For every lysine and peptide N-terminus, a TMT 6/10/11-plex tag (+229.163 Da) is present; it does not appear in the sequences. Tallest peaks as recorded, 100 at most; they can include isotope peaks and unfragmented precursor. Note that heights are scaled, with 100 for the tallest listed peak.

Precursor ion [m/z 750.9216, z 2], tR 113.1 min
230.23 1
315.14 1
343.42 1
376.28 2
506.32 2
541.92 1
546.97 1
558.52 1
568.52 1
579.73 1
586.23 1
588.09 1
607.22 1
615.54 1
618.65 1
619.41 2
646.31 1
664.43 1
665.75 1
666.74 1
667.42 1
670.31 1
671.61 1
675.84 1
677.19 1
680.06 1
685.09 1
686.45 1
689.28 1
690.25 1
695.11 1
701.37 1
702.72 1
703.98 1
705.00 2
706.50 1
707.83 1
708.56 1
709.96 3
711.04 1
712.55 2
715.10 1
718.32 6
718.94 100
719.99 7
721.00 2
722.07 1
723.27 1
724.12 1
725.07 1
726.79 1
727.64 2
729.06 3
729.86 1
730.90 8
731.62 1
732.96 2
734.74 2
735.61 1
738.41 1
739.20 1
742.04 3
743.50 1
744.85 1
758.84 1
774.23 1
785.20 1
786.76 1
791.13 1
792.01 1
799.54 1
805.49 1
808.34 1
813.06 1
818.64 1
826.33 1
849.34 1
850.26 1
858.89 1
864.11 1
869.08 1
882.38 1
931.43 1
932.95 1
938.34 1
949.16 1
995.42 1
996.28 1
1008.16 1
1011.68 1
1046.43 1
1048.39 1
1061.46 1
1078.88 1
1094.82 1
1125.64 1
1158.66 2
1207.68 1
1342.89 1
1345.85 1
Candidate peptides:
1. LYIETM(ox)EK: highly likely, 90%
PTMs: oxidation on M6; Chemical formula: C62[13C]8H115N11[15N]2O20S; Monoisotopic mass: 1499.8311 Da; Cleavages seen: 0 of 7; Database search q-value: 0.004; Precursor neutral mass: 1499.829 Da
Fragment ions: 742.04 (precursor-H2O^2)

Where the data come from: Protease for the digest: trypsin. Which instrument and fragmentation? Orbitrap Fusion Lumos and CID. Low-resolution MS/MS; allow 0.5 m/z on fragment masses.